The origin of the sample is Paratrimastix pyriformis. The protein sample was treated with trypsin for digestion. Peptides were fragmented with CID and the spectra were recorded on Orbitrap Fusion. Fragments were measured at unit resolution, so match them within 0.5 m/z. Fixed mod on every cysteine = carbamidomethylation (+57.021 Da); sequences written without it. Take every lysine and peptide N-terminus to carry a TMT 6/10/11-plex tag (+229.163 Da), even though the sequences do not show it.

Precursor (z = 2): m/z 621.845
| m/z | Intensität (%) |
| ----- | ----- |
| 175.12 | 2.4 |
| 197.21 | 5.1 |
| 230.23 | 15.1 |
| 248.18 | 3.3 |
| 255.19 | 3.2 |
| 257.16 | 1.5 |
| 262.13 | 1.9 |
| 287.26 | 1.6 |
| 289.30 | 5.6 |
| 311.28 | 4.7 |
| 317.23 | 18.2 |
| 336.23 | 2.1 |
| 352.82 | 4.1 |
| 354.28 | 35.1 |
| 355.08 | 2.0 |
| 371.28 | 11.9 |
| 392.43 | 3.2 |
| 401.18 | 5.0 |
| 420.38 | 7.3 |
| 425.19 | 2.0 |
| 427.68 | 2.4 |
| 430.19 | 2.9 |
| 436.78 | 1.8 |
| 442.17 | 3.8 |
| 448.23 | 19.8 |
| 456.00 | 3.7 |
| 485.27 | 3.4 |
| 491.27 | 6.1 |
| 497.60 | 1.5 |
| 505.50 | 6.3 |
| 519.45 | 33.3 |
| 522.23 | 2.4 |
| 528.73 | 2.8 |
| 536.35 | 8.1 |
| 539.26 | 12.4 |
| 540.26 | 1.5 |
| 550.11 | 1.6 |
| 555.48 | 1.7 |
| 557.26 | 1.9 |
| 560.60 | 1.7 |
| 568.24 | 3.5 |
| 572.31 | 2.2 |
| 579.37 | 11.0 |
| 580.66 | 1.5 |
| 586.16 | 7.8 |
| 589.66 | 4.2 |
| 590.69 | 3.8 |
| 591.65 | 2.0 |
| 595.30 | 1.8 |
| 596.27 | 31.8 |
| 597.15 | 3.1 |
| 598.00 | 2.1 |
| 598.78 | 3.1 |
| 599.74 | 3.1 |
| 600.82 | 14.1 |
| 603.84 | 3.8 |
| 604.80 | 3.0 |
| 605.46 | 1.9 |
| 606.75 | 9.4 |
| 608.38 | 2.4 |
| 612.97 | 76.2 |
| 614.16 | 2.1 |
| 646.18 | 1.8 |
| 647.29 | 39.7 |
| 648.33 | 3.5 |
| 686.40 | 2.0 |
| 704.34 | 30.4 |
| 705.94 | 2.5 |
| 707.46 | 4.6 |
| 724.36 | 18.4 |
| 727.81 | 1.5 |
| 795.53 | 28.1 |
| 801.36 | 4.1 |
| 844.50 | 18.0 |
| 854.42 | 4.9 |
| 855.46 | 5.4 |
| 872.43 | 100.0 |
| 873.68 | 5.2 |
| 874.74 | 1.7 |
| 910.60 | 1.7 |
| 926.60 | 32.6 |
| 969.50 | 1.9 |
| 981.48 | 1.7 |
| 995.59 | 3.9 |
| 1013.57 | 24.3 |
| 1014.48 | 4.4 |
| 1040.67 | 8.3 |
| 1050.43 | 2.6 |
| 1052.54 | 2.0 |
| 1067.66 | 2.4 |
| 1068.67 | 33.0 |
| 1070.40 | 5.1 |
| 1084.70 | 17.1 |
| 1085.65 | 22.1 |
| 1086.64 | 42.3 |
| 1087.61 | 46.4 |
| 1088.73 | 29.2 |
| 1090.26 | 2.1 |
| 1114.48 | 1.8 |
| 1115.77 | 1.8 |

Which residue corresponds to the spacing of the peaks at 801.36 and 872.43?
Difference 71.07, in line with alanine (A) (residue mass 71.04).

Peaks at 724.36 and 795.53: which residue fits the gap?
Observed difference: 71.17. Matching residue: alanine (A). Residue mass: 71.04.

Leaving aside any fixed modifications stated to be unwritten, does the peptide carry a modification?
None.

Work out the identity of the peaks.
175.12: y1+ | 289.30: a1+ | 317.23: b1+ | 371.28: y3+ | 420.38: a2+ | 425.19: y4-NH3+ | 430.19: b2-H2O+ | 442.17: y4+ | 448.23: b2+ | 491.27: a3+ | 519.45: b3+ | 522.23: y5-NH3+ | 539.26: y5+ | 540.26: y5+ isotope | 579.37: y6-NH3+ | 596.27: y6+ | 597.15: y6+ isotope | 612.97: parent-H2O++ | 647.29: b4+ | 648.33: b4+ isotope | 686.40: b5-H2O+ | 704.34: b5+ | 707.46: y7-NH3+ | 724.36: y7+ | 795.53: y8+ | 801.36: b6+ | 844.50: a7+ | 854.42: b7-H2O+ | 855.46: b7-NH3+ | 872.43: b7+ | 926.60: y9+ | 1068.67: b9+

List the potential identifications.
SMAQGPAPVR
Confidence in the match: high, 99%
Close rivals: none found

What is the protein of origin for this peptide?
Mannose-1-phosphate guanylyltransferase (PAPYR_3504, A0ABQ8URW0), residues 315 to 324.

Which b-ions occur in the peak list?
b1, b2, b3, b4, b5, b6, b7 and b9.